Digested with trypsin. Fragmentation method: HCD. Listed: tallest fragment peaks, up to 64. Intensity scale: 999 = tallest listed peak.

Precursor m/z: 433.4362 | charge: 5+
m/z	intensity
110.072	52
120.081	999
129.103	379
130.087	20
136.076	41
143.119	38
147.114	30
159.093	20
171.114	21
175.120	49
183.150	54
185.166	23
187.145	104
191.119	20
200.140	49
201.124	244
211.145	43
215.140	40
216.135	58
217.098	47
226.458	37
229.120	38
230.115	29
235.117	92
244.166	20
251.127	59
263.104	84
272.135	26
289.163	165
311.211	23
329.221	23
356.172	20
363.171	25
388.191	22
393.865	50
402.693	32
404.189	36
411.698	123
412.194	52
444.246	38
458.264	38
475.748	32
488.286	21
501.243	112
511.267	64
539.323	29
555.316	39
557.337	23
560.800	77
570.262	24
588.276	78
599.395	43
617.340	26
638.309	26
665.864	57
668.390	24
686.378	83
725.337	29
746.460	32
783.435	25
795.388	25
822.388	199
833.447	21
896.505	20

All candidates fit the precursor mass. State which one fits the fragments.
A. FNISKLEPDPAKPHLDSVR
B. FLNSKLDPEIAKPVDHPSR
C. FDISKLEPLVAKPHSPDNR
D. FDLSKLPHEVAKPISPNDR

Answer: C
Matched b and y ions by option: 1 for A, 1 for B, 18 for C and 6 for D.

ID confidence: 99%
Peak assignments: 175.120 (y1), 289.163 (y2), 404.189 (y3), 501.243 (y4), 251.127 (y4++), 588.276 (y5), 725.337 (y6), 363.171 (y6++), 822.388 (y7), 411.698 (y7++), 475.748 (y8++), 511.267 (y9++), 560.800 (y10++), 617.340 (y11++), 665.864 (y12++), 444.246 (y12+++), 263.104 (b2), 833.447 (b7), 272.135 (y2-NH3), 570.262 (y5-H2O), 402.693 (y7-H2O++), 143.119 (internal-VA-CO), 171.114 (internal-VA), 183.150 (internal-PL-CO), 200.140 (internal-AK), 201.124 (internal-IS), 211.145 (internal-PL), 216.135 (internal-SK), 229.120 (internal-DI), 311.211 (internal-ISK-H2O), 329.221 (internal-ISK), 458.264 (internal-SKLE), 110.072 (immonium H), 120.081 (immonium F)